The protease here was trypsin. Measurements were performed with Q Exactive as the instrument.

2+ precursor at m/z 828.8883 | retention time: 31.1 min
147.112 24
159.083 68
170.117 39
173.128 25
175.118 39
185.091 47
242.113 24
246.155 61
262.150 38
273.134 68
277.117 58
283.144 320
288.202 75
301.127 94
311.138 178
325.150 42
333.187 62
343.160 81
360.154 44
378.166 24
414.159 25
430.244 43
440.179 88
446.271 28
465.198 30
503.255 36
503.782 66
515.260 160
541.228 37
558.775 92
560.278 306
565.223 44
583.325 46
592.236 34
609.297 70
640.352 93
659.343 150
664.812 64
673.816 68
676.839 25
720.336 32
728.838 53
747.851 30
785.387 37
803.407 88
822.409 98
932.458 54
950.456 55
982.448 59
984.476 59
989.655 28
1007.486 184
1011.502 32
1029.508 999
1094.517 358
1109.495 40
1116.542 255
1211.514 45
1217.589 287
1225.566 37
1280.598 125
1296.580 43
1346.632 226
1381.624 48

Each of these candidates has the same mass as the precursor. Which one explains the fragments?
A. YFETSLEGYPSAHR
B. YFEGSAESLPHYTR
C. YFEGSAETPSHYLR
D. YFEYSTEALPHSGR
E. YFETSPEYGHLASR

E
Counting the matched b and y ions gives 12 for A, 8 for B, 8 for C, 7 for D and 19 for E.

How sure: 99%
Matched peaks: y9 (1029.51) | a2 (283.14) | y11 (1217.59) | y10 (1116.54) | y12 (1346.63) | b2 (311.14) | y9 2+ (515.26) | y6 (640.35) | y10 2+ (558.78) | b3 (440.18) | y7 (803.41) | y11 2+ (609.30) | y12 2+ (673.82) | y12-H2O 2+ (664.81) | y3 (333.19) | internal FE (277.12) | y8 (932.46) | internal SP (185.09) | y5 (583.33) | internal FET-H2O (360.15) | y1 (175.12) | y2 (262.15) | b4 (541.23) | y9-H2O (1011.50) | internal FETS (465.20) | y4 (446.27) | internal FET (378.17)